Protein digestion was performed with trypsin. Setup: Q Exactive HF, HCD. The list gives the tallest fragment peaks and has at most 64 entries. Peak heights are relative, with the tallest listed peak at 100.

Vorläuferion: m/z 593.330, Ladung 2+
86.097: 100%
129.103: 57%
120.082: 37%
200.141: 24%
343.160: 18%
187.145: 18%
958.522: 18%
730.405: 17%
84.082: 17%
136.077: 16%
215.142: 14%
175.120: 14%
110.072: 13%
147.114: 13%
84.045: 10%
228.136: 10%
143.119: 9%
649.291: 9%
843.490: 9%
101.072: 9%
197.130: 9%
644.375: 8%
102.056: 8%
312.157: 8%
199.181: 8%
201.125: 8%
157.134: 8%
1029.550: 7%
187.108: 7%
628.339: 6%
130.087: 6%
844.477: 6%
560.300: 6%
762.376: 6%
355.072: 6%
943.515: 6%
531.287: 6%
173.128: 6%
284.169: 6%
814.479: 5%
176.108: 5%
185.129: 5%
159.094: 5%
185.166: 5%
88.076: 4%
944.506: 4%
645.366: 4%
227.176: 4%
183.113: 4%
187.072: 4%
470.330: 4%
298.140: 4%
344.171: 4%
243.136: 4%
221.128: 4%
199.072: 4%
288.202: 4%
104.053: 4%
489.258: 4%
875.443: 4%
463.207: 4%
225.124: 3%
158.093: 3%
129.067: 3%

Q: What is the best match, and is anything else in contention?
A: [Carbamidomethyl]-VADIGLAAWGR
Probability correct: 85%
Not ruled out: other - 15%

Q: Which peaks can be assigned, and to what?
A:
175.120	y(1)
489.258	y(4)
560.300	y(5)
730.405	y(7)
843.490	y(8)
958.522	y(9)
1029.550	y(10)
228.136	b(2)
343.160	b(3)
158.093	y(1)-NH3
129.103	a(1)
200.141	a(2)
157.134	int(LA-CO)
185.129	int(LA)
187.072	int(AD)
86.097	Imm-L/I
159.094	Imm-W

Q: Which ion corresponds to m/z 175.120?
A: The signal at m/z 175.120 corresponds to y(1), namely the last residue (R), charge 1+.